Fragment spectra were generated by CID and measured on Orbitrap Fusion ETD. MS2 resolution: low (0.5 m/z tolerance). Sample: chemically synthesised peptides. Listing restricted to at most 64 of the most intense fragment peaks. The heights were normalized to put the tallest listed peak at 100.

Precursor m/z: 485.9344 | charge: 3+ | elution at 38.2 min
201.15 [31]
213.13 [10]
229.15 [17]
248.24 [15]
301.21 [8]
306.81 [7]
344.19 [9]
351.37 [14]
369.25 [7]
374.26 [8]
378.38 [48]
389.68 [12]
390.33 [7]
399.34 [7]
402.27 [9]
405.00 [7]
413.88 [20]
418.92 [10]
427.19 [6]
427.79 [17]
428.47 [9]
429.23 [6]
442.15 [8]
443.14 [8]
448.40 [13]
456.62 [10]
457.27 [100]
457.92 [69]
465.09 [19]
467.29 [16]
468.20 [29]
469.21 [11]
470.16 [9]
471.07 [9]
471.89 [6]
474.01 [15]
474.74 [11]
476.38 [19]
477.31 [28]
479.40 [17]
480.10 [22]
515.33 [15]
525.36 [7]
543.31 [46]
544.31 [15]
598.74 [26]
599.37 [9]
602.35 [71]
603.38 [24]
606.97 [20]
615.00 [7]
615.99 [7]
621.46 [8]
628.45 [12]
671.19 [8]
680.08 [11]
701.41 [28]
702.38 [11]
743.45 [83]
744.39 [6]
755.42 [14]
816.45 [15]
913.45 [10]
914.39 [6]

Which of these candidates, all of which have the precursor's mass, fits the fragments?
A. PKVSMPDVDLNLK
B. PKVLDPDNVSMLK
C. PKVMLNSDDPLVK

A
Series b and y, matched ions: 15 for A, 3 for B and 6 for C.

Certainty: high
Peaks accounted for: 351.37 -> y6++; 369.25 -> b7-H2O++; 374.26 -> y3; 378.38 -> b7++; 427.79 -> b8++; 457.27 -> y8++; 476.38 -> b9-H2O++; 480.10 -> precursor-H2O+++; 525.36 -> b5-H2O; 543.31 -> b5; 544.31 -> b5 M+1; 598.74 -> b11++; 602.35 -> y5; 603.38 -> y5 M+1; 615.99 -> y11++; 680.08 -> y12++; 701.41 -> y6; 702.38 -> y6 M+1; 755.42 -> b7; 816.45 -> y7; 913.45 -> y8; 914.39 -> y8 M+1